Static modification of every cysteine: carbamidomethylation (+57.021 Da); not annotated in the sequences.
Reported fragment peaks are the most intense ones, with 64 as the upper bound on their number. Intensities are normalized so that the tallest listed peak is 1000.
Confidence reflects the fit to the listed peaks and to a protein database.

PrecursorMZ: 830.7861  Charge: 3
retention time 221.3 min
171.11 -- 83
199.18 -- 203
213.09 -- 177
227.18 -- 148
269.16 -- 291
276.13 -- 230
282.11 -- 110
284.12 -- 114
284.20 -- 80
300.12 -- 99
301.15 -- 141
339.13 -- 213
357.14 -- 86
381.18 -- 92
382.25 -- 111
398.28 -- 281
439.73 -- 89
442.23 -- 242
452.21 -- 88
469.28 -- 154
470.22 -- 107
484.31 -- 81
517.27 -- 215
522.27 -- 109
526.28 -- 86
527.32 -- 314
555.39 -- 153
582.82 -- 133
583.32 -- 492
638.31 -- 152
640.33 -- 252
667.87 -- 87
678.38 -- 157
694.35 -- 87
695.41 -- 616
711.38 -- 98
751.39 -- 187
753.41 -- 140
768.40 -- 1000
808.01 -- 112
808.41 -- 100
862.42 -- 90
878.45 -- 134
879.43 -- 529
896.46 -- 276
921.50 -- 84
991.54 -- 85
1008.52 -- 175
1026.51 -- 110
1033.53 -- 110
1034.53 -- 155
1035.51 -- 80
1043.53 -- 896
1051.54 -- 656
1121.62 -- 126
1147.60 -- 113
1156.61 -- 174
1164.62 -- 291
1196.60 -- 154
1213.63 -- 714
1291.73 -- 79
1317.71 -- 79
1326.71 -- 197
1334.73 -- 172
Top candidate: [+43.0058]-LIKEPAPDSGLLGLFQGQNSLLH
Estimated probability: 0.99
Calculated monoisotopic mass: 2489.3278 Da
Error: +3.5 ppm
Explained intensity: 78%
Precursor neutral mass: 2489.336 Da
Identified fragments:
171.11  int(GL)
199.18  int(LL-CO)
213.09  int(PD)
227.18  int(LL)
269.16  y2
276.13  int(FQ)
282.11  int(PDS-H2O)
284.12  int(APD)
284.20  int(GLL)
300.12  int(PDS)
357.14  int(PDSG)
381.18  int(PAPD)
382.25  y3
398.28  b3
439.73  y8-H2O(2+)
470.22  int(PDSGL)
517.27  b10-H2O(2+)
522.27  y9(2+)
526.28  b10(2+)
527.32  b4
582.82  b11(2+)
583.32  y5
667.87  b13(2+)
678.38  b6-NH3
694.35  y6-NH3
695.41  b6
711.38  y6
768.40  y7
878.45  y8-H2O
879.43  y8-NH3
896.46  y8
1026.51  y9-NH3
1033.53  b10-H2O
1043.53  y9
1051.54  b10
1147.60  b11-NH3
1156.61  y10
1164.62  b11
1196.60  y11-NH3
1213.63  y11
1317.71  b13-NH3
1326.71  y12
1334.73  b13

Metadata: organism=Homo sapiens. The sample: strain: LoVo. Fragmentation by HCD.